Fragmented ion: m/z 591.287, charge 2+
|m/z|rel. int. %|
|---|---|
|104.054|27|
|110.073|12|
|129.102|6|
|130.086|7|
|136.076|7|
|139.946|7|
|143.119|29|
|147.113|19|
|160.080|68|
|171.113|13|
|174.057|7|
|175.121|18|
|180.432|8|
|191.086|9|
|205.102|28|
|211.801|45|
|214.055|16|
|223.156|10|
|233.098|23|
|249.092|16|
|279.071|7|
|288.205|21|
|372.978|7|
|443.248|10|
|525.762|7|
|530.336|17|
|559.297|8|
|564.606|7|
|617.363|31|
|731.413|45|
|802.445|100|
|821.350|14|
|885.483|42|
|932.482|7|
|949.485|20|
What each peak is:
104.054	Imm-M
175.121	y1
205.102	a2
233.098	b2
249.092	internal TM[+15.9949]
288.205	y2
525.762	y9^2
530.336	y4
617.363	y5
731.413	y6
802.445	y7
885.483	y8-64
949.485	y8
ID: MTM[+15.9949]ANSLELR (confident, 98%)
Mods: oxidation on M3
Molecular formula: C47H84N14O17S2
Theoretical neutral mass: 1180.5580 Da
Cleavages seen: 8 of 9
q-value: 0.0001
Protein match: Asparagine synthetase [glutamine-hydrolyzing] 1 (asnB, P54420)
Residues: 488-497
Organism: Bacillus subtilis
Neutral mass: 1180.559 Da
Order not shown by the fragments: L7-E8

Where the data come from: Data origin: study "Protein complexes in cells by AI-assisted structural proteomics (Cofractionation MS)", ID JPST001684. Biological source: Bacillus subtilis subsp. subtilis str. 168. Recorded for this sample: strain: 168. Digest: trypsin. Spectra were acquired on Q Exactive.